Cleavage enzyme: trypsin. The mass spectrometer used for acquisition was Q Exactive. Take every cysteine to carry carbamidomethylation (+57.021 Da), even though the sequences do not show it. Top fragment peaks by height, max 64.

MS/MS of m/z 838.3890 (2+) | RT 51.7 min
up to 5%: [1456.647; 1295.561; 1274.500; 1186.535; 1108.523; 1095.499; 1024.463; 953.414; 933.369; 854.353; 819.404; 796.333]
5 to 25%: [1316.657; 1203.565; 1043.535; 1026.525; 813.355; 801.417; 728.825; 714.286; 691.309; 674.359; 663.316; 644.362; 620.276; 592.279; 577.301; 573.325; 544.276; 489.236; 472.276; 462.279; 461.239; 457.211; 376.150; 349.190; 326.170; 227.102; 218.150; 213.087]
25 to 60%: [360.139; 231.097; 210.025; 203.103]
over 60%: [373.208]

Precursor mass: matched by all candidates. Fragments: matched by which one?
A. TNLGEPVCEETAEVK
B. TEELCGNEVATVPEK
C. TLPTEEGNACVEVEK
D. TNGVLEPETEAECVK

Answer: B
Matched b and y ion counts: 0 for A, 10 for B, 0 for C and 0 for D.

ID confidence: 90%
Fragment assignments: y3 373.208, b2 231.097, b3 360.139, a2 203.103, int(VPE) 326.170, b2-H2O 213.087, y11 1203.565, y10 1043.535, int(PE) 227.102, y4 472.276, y6 644.362, y5 573.325, y12 1316.657, y11-NH3 1186.535, b8 933.369